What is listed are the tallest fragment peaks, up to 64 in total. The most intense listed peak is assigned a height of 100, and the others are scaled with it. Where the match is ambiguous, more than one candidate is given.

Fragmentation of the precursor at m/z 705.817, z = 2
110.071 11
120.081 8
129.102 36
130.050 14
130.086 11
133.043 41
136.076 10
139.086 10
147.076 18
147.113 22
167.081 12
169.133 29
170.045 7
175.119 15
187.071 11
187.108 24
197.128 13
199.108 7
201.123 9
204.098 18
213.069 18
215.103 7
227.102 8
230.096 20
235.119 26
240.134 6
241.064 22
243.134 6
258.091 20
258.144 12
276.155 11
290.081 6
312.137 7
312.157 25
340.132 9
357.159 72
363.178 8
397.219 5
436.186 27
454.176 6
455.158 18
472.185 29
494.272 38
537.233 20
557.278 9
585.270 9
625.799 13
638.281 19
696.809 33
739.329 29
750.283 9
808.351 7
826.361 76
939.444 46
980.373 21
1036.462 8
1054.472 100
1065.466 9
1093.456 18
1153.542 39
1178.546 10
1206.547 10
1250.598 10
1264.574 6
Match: C(cam)PVDLSTTTC(cam)EK [very high]
Monoisotopic mass: 1409.6167 Da | Protein match: Integrin alpha-2 (ITGA2, P53710) | Location: 72-83 | Taxon: Bos taurus | Stretches of unproven order: none
Explained peaks: 147.113 [y1], 276.155 [y2], 436.186 [y3], 537.233 [y4], 638.281 [y5], 739.329 [y6], 826.361 [y7], 939.444 [y8], 1054.472 [y9], 1153.542 [y10], 1250.598 [y11], 625.799 [y11^2], 258.091 [b2], 357.159 [b3], 472.185 [b4], 585.270 [b5], 129.102 [y1-H2O], 130.086 [y1-NH3], 258.144 [y2-H2O], 808.351 [y7-H2O], 1036.462 [y9-H2O], 454.176 [b4-H2O], 133.043 [a1], 230.096 [a2], 557.278 [a5], 696.809 [precursor-H2O^2], 169.133 [internal PV-CO], 187.108 [internal VD-CO], 197.128 [internal PV], 201.123 [internal LS], 215.103 [internal VD], 290.081 [internal C(cam)E], 312.157 [internal PVD]

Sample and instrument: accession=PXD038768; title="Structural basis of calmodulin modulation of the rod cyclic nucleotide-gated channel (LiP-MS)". Sample origin: Bos taurus. Conditions of this sample: material: rod outer segment membranes. Proteolysis: trypsin. The instrument was Orbitrap Exploris 480, and the fragmentation method was HCD.